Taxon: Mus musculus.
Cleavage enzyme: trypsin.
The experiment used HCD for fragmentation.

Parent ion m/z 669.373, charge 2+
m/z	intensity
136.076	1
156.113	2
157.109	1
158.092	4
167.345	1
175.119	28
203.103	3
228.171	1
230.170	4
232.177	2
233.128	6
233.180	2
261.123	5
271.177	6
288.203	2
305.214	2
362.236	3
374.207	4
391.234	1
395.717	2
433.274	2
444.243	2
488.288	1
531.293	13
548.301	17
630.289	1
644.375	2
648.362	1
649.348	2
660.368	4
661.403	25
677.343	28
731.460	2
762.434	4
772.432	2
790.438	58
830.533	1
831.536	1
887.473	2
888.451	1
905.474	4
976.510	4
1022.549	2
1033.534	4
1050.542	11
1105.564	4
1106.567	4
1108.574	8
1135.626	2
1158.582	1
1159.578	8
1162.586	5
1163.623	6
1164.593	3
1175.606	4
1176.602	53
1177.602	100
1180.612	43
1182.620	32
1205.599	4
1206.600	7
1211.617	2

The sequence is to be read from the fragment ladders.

The precursor ion (m/z 669.373, charge 2+) has a neutral mass of 1336.731 Da.

Series: y; read from: C-terminus; start: water plus a proton (19.018):
y1 175.119: +156.101 = R
y2 288.203: +113.084 = L/I
y? 661.403: +373.200 = an unassigned stretch
y? 905.474: +244.071 = a gap that could be D + E, or M(+15.99) + P
y? 976.510: +71.036 = A
From the final y ion to the whole peptide (MH+): 361.23 = G with the terminal +304.21

Beginning at a proton (1.007), read the b ions from the N-terminus:
b1 362.236: +361.229 = G with the terminal +304.21
b2 433.274: +71.038 = A
b3 548.301: +115.027 = D
b4 677.343: +129.042 = E
b6 887.473: +210.130 = a gap that could be L/I + P
b7 1050.542: +163.069 = Y
b8 1163.623: +113.081 = L/I
Going from the last b ion to the whole peptide (MH+ minus water): 156.11 = R

So far the sequence reads [TMTpro]-GADE<210.130>YLR, with masses in place of the unread parts. Any L could be I.

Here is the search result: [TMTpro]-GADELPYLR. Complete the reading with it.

210.130 Da is LP, whose residues add up to 210.137.
Peptide mass: 1336.731 Da (calculated).

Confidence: secure, 99%
What each peak is: b4+ (677.343), y1+ (175.119), y5+ (661.403), b3+ (548.301), y4-NH3+ (531.293), b7+ (1050.542), y2-NH3+ (271.177), b8+ (1163.623), internal PY-CO (233.128), internal PY (261.123), y7+ (905.474), y8+ (976.510), internal LPY (374.207), parent-H2O++ (660.368), y1-NH3+ (158.092), b1+ (362.236), a4+ (649.348), y6-H2O+ (772.432), b2+ (433.274), a7+ (1022.549), y2+ (288.203), whole tag (305.214), a8+ (1135.626), y5-NH3+ (644.375), b6+ (887.473), y1-H2O+ (157.109), y7-NH3+ (888.451), imm(Y) (136.076)